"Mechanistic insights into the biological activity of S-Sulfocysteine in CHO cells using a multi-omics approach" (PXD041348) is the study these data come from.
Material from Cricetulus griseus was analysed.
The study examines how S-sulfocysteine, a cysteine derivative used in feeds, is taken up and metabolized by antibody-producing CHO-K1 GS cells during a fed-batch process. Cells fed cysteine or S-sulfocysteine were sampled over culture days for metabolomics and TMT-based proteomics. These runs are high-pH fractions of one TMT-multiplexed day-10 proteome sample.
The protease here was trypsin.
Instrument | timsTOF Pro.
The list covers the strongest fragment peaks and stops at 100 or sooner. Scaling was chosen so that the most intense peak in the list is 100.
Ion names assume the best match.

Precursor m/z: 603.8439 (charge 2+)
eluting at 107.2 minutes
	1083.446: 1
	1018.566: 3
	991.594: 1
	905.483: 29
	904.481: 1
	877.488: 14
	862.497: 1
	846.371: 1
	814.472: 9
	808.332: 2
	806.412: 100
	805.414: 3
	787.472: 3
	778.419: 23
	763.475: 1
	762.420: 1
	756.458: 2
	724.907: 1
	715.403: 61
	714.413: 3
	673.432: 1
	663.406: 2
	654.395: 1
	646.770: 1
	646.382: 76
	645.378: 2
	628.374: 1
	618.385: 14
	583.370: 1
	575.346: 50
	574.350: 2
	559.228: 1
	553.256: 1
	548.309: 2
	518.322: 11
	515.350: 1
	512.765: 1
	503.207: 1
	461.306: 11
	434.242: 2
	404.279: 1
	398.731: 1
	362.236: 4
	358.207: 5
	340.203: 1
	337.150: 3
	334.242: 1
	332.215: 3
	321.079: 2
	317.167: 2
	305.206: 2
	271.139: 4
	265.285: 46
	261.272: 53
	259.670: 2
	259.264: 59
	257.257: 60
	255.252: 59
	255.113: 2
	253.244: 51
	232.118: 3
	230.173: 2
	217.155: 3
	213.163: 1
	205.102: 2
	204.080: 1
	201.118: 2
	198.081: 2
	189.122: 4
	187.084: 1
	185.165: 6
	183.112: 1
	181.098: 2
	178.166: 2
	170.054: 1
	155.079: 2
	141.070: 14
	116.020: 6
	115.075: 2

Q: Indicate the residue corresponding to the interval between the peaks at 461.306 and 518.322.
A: Spacing 57.016 -> glycine (G), residue mass 57.021.

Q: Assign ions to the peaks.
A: 189.122 [y2] | 362.236 [b1] | 461.306 [b2] | 518.322 [b3] | 575.346 [b4] | 646.382 [b5] | 806.412 [b6] | 905.483 [b7] | 1018.566 [b8] | 628.374 [b5-H2O] | 334.242 [a1] | 618.385 [a5] | 778.419 [a6] | 877.488 [a7]

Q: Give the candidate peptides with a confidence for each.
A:
- (tmtpro)-GVGGAC(cam)VLVA (prob. 99%)

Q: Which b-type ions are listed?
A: b1, b2, b3, b4, b5, b6, b7 and b8.

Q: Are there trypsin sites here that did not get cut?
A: Zero missed sites.

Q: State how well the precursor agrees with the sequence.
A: Theoretical m/z 603.8454; mass error -2.5 ppm.